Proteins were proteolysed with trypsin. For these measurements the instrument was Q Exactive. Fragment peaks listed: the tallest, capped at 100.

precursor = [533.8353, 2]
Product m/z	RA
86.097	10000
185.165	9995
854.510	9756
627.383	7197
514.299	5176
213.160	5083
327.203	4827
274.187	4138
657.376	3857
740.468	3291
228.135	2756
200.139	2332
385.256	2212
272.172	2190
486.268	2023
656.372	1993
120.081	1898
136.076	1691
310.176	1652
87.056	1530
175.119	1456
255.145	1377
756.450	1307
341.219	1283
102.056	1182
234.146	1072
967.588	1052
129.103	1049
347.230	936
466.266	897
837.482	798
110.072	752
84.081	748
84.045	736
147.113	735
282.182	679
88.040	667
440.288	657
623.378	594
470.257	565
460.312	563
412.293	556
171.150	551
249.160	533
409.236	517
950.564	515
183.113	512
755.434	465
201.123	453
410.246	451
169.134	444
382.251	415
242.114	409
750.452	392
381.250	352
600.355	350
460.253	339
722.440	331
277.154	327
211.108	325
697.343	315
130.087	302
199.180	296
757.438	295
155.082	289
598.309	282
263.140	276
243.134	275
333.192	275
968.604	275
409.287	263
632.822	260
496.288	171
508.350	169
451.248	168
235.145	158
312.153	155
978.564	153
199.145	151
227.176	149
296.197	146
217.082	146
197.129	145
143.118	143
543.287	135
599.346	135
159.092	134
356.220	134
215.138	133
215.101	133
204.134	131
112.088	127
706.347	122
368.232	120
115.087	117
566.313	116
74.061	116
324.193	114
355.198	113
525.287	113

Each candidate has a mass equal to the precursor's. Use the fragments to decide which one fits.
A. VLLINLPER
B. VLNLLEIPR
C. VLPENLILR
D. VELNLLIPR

B, peptide VLNLLEIPR. How many b and y ions does each candidate match? 5 for A, 11 for B, 5 for C and 4 for D.

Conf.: almost certain
Fragment matches:
84.045  immonium E-H2O
86.097  immonium L/I
87.056  immonium N
102.056  immonium E
112.088  immonium R-NH3
175.119  y1
185.165  a2
199.180  internal LL-CO
200.139  internal LN-CO
213.160  b2
215.138  internal LE-CO
227.176  internal LL
228.135  internal LN
243.134  internal LE
255.145  y2-NH3
272.172  y2
310.176  b3-NH3
327.203  b3
341.219  internal LNL
356.220  internal LLE
368.232  y3-NH3
385.256  y3
412.293  a4
440.288  b4
470.257  internal NLLE
496.288  y4-H2O
514.299  y4
627.383  y5
740.468  y6
837.482  y7-NH3
854.510  y7
950.564  y8-NH3
967.588  y8
968.604  y8+i